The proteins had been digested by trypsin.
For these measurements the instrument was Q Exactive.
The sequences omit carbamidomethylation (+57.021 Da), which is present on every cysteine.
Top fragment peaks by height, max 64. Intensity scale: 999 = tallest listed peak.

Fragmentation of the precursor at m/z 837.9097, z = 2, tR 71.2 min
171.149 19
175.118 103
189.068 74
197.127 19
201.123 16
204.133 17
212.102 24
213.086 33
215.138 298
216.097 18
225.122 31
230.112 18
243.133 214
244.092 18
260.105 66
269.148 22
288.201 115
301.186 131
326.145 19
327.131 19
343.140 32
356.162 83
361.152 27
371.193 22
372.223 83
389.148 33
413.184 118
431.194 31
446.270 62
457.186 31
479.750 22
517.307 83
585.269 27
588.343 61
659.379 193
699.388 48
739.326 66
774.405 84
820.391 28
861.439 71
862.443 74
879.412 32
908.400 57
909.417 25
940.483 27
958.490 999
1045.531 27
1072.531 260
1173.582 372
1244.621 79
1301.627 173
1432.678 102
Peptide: EIMGATNPSDAAAGTLR, probability 0.99
PTMs: none
Formula: C68H115N21O26S
Calculated mass: 1673.8043 Da
Cleavages seen: 14 of 16
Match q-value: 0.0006
Neutral mass: 1673.805 Da
Order not shown by the fragments: E1-I2, G14-T15
Assignments: y10 = 958.490 | y12 = 1173.582 | a2 = 215.138 | y11 = 1072.531 | b2 = 243.133 | y7 = 659.379 | y14 = 1301.627 | b4-18 = 413.184 | y2 = 288.201 | y1 = 175.118 | y15 = 1432.678 | y8 = 774.405 | b3-18 = 356.162 | y3-17 = 372.223 | y5 = 517.307 | y13 = 1244.621 | MG internal = 189.068 | y9 M+1 = 862.443 | y9 = 861.439 | MGA internal = 260.105 | y4 = 446.270 | y6 = 588.343 | b4 = 431.194 | b2-18 = 225.122 | b6-18 = 585.269 | MGAT internal = 361.152 | y10-18 = 940.483 | NP internal = 212.102 | y10(2+) = 479.750 | GAT internal = 230.112 | TN internal = 216.097